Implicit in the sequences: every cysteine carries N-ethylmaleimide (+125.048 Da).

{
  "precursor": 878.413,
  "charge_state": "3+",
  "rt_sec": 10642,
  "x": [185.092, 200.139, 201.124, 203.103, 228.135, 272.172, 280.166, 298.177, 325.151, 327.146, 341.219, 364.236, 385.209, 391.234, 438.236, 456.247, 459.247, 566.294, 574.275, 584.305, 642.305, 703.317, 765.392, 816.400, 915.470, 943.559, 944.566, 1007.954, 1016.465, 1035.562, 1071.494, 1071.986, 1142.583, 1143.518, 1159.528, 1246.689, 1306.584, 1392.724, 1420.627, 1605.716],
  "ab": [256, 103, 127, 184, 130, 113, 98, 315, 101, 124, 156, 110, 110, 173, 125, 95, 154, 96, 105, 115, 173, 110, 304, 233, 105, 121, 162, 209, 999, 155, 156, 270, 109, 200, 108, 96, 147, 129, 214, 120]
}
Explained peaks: 459.247 = y3 +HFR, 574.275 = y4 +D, 703.317 = y5 +E, 816.400 = y6 +L, 915.470 = y7 +V, 1143.518 = y8 +C, 1306.584 = y9 +Y, 1420.627 = y10 +N, 1605.716 = y12 +NA, 1016.465 = y16++, 1159.528 = y19++ +SAQ, 203.103 = b2 +TT, 1142.583 = b11, 1007.954 = y16-NH3++, 1071.494 = y17-H2O++, 1071.986 = y17-NH3++, 185.092 = b2-H2O, 298.177 = b3-H2O, 385.209 = b4-H2O, 456.247 = b5-H2O, 584.305 = b6-H2O, 201.124 = internal LS
Proposed peptides:
1) TTLSAQPSIENANYCVLEDHFR (very high, 99%)
Mods: only the fixed ones
Formula: C114H173N31O39S
Monoisotopic mass: 2632.2228 Da
Matched intensity: 64%
Bond coverage: 13 of 21
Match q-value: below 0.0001
Precursor neutral mass: 2632.217 Da
Stretches of unproven order: S4-Q6, P7-E10, H20-R22

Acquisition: The biological material was derived from Drosophila melanogaster. Sample conditions: strain: S2R+; material: cells; genotype: control knockdown (lacZ dsRNA). Protease for the digest: trypsin. Mass spectrometer Q Exactive Plus, fragmentation HCD.